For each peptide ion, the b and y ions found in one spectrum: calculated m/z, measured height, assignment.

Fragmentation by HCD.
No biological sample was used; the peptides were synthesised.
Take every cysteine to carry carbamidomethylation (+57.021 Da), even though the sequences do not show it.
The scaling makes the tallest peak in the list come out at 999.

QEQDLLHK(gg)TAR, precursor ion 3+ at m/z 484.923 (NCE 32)
(175.119 140) = y1
(246.156 80) = y2
(258.108 80) = b2
(295.174 30) = y4^2
(347.204 360) = y3
(363.704 929) = y5^2
(420.246 340) = y6^2
(476.788 330) = y7^2
(534.301 519) = y8^2
(589.342 999) = y4
(598.331 180) = y9^2
(662.852 70) = y10^2
(726.401 669) = y5
(839.485 160) = y6
(864.421 10) = b7
(952.569 30) = y7
(1067.596 20) = y8

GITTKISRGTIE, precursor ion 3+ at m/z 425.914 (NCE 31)
(148.060 999) = y1
(171.113 330) = b2
(261.145 70) = y2
(272.160 70) = b3
(429.264 60) = b8^2
(452.267 440) = y8^2
(457.775 50) = b9^2
(502.790 160) = y9^2
(508.298 230) = b10^2
(553.314 769) = y10^2
(564.840 50) = b11^2
(575.315 30) = y5
(662.347 320) = y6
(775.431 420) = y7
(857.520 40) = b8
(903.526 190) = y8
(914.542 10) = b9
(1004.573 10) = y9
(1015.589 50) = b10

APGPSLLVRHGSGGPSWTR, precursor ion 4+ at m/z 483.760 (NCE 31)
(169.097 150) = b2
(175.119 160) = y1
(226.119 40) = b3
(231.627 10) = y3^2
(276.167 250) = y2
(323.669 390) = y5^2
(352.180 30) = y6^2
(362.545 10) = b11^3
(410.203 10) = b5
(429.570 20) = b14^3
(462.246 659) = y3
(470.585 10) = y13^3
(521.247 40) = y10^2
(523.287 50) = b6
(549.278 999) = y4
(569.641 210) = y16^3
(586.830 20) = b12^2
(588.648 220) = y17^3
(615.341 70) = b13^2
(620.999 140) = y18^3
(643.852 430) = b14^2
(646.331 260) = y5
(648.831 330) = y12^2
(703.352 50) = y6
(705.373 380) = y13^2
(735.894 30) = b16^2
(760.374 110) = y7
(761.916 190) = y14^2
(805.432 370) = y15^2
(847.406 30) = y8
(853.958 60) = y16^2
(882.469 160) = y17^2
(904.427 50) = y9
(1041.486 20) = y10

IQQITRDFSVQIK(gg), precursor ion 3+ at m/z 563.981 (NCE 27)
(242.150 639) = b2
(261.156 999) = y1
(370.208 140) = b3
(370.724 20) = b6^2
(374.240 470) = y2
(428.238 70) = b7^2
(483.293 40) = b4
(501.772 30) = b8^2
(502.298 120) = y3
(545.288 160) = b9^2
(594.822 40) = b10^2
(601.367 60) = y4
(604.325 100) = y9^2
(658.852 170) = b11^2
(660.867 150) = y10^2
(688.399 80) = y5
(715.394 20) = b12^2
(724.896 569) = y11^2
(788.926 300) = y12^2
(855.468 20) = b7
(1002.537 40) = b8
(1089.569 80) = b9
(1188.637 330) = b10
(1207.643 40) = y9
(1316.696 100) = b11

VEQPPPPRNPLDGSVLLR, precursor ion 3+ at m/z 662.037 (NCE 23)
(229.118 80) = b2
(357.177 200) = b3
(454.230 20) = b4
(644.409 40) = y6
(668.888 10) = y12^2
(717.415 50) = y13^2
(759.436 40) = y7
(765.941 200) = y14^2
(814.468 999) = y15^2
(878.497 70) = y16^2

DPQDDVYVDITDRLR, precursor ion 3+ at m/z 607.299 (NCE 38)
(175.119 390) = y1
(213.087 180) = b2
(222.656 250) = y3^2
(280.169 20) = y4^2
(288.203 120) = y2
(330.693 40) = y5^2
(341.146 100) = b3
(387.235 999) = y6^2
(444.304 290) = y3
(444.749 150) = y7^2
(456.173 100) = b4
(494.283 240) = y8^2
(559.331 30) = y4
(571.199 30) = b5
(575.814 659) = y9^2
(625.349 669) = y10^2
(660.379 50) = y5
(670.268 20) = b6
(682.862 490) = y11^2
(740.376 639) = y12^2
(804.405 250) = y13^2
(888.490 90) = y7
(987.558 50) = y8
(1150.621 40) = y9
(1249.690 20) = y10

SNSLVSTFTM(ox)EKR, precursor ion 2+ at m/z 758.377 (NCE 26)
(175.119 80) = y1
(202.082 160) = b2
(289.114 270) = b3
(303.214 90) = y2
(402.198 260) = b4
(432.257 30) = y3
(501.267 150) = b5
(508.247 80) = y8^2
(557.782 110) = y9^2
(579.292 40) = y4
(588.299 30) = b6
(614.324 90) = y10^2
(657.840 200) = y11^2
(680.340 130) = y5
(714.861 30) = y12^2
(827.408 170) = y6
(928.456 200) = y7
(1015.488 999) = y8
(1114.556 440) = y9
(1227.640 50) = y10
(1314.672 40) = y11